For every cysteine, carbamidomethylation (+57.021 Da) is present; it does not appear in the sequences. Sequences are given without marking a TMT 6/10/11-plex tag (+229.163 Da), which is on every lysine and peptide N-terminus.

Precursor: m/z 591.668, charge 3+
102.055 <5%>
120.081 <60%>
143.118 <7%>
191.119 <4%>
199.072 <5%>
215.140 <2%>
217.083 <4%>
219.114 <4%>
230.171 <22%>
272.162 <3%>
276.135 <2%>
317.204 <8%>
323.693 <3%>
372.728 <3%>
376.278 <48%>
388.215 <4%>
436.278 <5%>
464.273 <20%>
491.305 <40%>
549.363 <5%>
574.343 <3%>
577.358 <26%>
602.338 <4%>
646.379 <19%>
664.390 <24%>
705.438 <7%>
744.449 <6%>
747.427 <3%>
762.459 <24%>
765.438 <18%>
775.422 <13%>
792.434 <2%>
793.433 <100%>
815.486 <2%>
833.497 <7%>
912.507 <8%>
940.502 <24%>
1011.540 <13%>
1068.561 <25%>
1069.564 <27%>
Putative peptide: SFLSEFAGLTDK [firm]
Chemical formula: C76[13C]8H131N15[15N]2O24
Calculated monoisotopic mass: 1771.9762 Da
Cleavages seen: 10 of 11
Measured neutral mass: 1771.982 Da
Stretches of unproven order: L9-T10
Annotated peaks:
102.055 <5%> imm E
120.081 <60%> imm F
143.118 <7%> unknown
191.119 <4%> int FA-CO
199.072 <5%> int SE-H2O
215.140 <2%> int LT
217.083 <4%> int SE
219.114 <4%> int FA
230.171 <22%> tag ion
272.162 <3%> int GLT
276.135 <2%> int FAG
317.204 <8%> b1+
323.693 <3%> unknown
372.728 <3%> y5-H2O++
376.278 <48%> y1+
388.215 <4%> unknown
436.278 <5%> a2+
464.273 <20%> b2+
491.305 <40%> y2+
549.363 <5%> a3+
574.343 <3%> y3-H2O+
577.358 <26%> b3+
602.338 <4%> unknown
646.379 <19%> b4-H2O+
664.390 <24%> b4+
705.438 <7%> y4+
744.449 <6%> y5-H2O+
747.427 <3%> unknown
762.459 <24%> y5+
765.438 <18%> a5+
775.422 <13%> b5-H2O+
792.434 <2%> unknown
793.433 <100%> b5+
815.486 <2%> y6-H2O+
833.497 <7%> y6+
912.507 <8%> a6+
940.502 <24%> b6+
1011.540 <13%> b7+
1068.561 <25%> b8+
1069.564 <27%> b8+ iso1

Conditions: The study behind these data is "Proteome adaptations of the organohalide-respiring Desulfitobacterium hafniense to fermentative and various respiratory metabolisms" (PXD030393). The sample was obtained from Desulfitobacterium hafniense DCB-2. Recorded for this sample: strain: DCB-2; material: cells; extract: OFF-Gel peptide fraction; fraction: 02. Proteins were cut into peptides with trypsin. For these measurements the instrument was Orbitrap Fusion Lumos and fragmentation was done by HCD.